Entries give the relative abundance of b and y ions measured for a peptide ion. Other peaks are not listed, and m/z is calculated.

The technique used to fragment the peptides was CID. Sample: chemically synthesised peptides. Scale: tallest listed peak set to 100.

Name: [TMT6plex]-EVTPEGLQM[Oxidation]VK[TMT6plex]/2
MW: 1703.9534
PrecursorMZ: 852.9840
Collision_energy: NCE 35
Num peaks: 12
359.213 50 b1
376.276 33 y1
458.281 50 b2
559.329 100 b3
785.424 50 b5
920.544 33 y6
955.530 17 b7
1083.588 33 b8
1146.639 100 y8
1247.687 33 y9
1329.692 17 b10
1346.755 17 y10

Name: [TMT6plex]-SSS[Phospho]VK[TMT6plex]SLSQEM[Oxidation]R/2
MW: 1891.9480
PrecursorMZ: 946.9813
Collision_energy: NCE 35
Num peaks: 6
666.288 1 y5
779.372 1 y6
866.404 100 y7
1027.559 1 b5
1223.661 1 y8
1322.730 1 y9

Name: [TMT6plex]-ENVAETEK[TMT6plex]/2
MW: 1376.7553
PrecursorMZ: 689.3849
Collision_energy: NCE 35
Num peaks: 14
359.213 33 b1
376.276 63 y1
473.256 100 b2
505.318 19 y2
572.324 56 b3
606.366 70 y3
643.361 48 b4
735.409 41 y4
772.404 59 b5
806.446 85 y5
873.452 15 b6
905.514 33 y6
1002.494 44 b7
1019.557 52 y7

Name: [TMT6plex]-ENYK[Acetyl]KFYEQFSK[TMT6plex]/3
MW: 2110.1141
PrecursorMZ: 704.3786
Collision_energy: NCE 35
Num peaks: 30
305.692 2 y3^2+
359.213 3 b1
369.721 3 y4^2+
376.276 52 y1
403.716 1 b4^2+
434.242 2 y5^2+
463.308 100 y2
467.763 5 b5^2+
473.256 2 b2
515.774 3 y6^2+
541.298 16 b6^2+
589.308 6 y7^2+
610.376 70 y3
622.829 34 b7^2+
653.356 3 y8^2+
687.351 31 b8^2+
738.435 40 y4
751.380 32 b9^2+
806.425 2 b4
819.940 4 y10^2+
824.914 50 b10^2+
867.477 46 y5
868.430 33 b11^2+
876.962 1 y11^2+
934.520 10 b5
1030.541 17 y6
1081.588 4 b6
1177.609 5 y7
1244.651 3 b7
1373.694 3 b8

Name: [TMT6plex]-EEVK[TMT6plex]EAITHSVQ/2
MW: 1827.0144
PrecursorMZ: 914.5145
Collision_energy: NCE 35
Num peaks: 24
359.213 4 b1
470.236 6 y4
488.255 8 b2
571.283 8 y5
572.834 19 b6^2+
587.324 4 b3
629.376 24 b7^2+
670.890 27 y10^2+
679.900 34 b8^2+
684.367 2 y6
735.412 4 y11^2+
748.430 49 b9^2+
755.405 5 y7
791.946 100 b10^2+
841.480 80 b11^2+
884.447 7 y8
944.582 8 b4
1073.624 18 b5
1144.661 22 b6
1241.705 3 y9
1257.745 45 b7
1340.774 12 y10
1358.793 20 b8
1469.816 1 y11

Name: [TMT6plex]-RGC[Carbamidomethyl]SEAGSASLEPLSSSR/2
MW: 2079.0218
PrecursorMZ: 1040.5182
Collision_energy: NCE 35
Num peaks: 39
349.183 1 y3
386.271 5 b1
436.215 4 y4
443.293 2 b2
549.299 1 y5
596.783 3 b10^2+
603.323 2 b3
646.352 100 y6
653.325 3 b11^2+
690.355 4 b4
717.846 14 b12^2+
739.360 1 y15^2+
766.372 2 b13^2+
775.394 5 y7
819.398 24 b5
822.914 7 b14^2+
866.430 4 b15^2+
888.479 5 y8
890.435 6 b6
909.946 3 b16^2+
947.457 5 b7
953.462 17 b17^2+
975.511 10 y9
1046.548 3 y10
1105.526 6 b9
1133.580 3 y11
1190.601 6 y12
1192.558 4 b10
1261.638 39 y13
1305.642 14 b11
1390.681 5 y14
1434.684 100 b12
1477.713 5 y15
1637.744 4 y16
1644.821 5 b14
1694.765 20 y17
1731.853 2 b15
1818.885 1 b16
1905.917 9 b17

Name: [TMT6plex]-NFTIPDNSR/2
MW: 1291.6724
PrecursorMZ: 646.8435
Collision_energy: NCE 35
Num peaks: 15
262.151 2 y2
344.213 18 b1
376.194 93 y3
401.706 2 y7^2+
475.241 1 y8^2+
491.282 21 b2
588.274 41 y5
592.329 37 b3
701.358 11 y6
705.413 69 b4
802.466 23 b5
917.493 100 b6
949.474 22 y8
1031.536 5 b7
1118.568 6 b8

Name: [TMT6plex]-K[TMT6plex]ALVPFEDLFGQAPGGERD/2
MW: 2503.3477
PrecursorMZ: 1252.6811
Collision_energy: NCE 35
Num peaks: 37
533.231 1 y5
587.428 32 b1
630.284 23 y6
631.294 4 y12^2+
658.465 31 b2
701.321 4 y7
736.450 3 b9^2+
771.549 65 b3
829.380 2 y8
838.495 1 b11^2+
870.618 89 b4
886.401 12 y9
902.524 3 b12^2+
923.952 1 y17^2+
938.043 1 b13^2+
959.471 1 y18^2+
967.670 1 b5
986.569 2 b14^2+
1033.470 8 y10
1043.590 1 b16^2+
1108.112 3 b17^2+
1114.739 4 b6
1146.554 100 y11
1186.162 11 b18^2+
1261.581 9 y12
1358.808 55 b8
1390.623 4 y13
1471.892 5 b9
1537.692 3 y14
1618.961 11 b10
1634.745 95 y15
1675.982 2 b11
1733.813 16 y16
1804.041 11 b12
1846.897 9 y17
1875.078 11 b13
1917.934 15 y18

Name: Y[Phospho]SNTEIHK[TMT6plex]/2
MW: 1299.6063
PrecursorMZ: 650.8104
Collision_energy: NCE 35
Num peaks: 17
331.069 9 b2
376.276 54 y1
378.234 2 y4^2+
428.758 10 y5^2+
445.112 5 b3
463.176 3 b7^2+
485.780 14 y6^2+
513.335 100 y2
529.296 10 y7^2+
546.160 13 b4
626.419 59 y3
675.202 7 b5
755.461 17 y4
788.286 8 b6
856.509 7 y5
925.345 27 b7
970.552 2 y6

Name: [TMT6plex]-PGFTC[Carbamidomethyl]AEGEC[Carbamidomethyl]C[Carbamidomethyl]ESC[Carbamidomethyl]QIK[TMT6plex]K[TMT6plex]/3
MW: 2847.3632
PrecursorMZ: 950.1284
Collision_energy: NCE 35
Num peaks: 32
376.276 29 y1
384.244 6 b2
487.842 6 y4^2+
531.313 29 b3
567.857 12 y5^2+
611.373 53 y6^2+
632.361 100 b4
675.894 6 y7^2+
733.534 53 y2
755.910 24 y8^2+
792.391 24 b5
835.925 41 y9^2+
846.618 24 y3
863.428 35 b6
900.446 12 y10^2+
928.957 65 y11^2+
974.676 12 y4
992.471 59 b7
993.478 35 y12^2+
1028.997 24 y13^2+
1049.492 18 b8
1109.012 18 y14^2+
1134.707 12 y5
1159.536 41 y15^2+
1178.535 41 b9
1221.739 24 y6
1233.070 6 y16^2+
1237.055 29 b17^2+
1261.581 18 y17^2+
1338.566 59 b10
1350.781 12 y7
1627.639 12 b12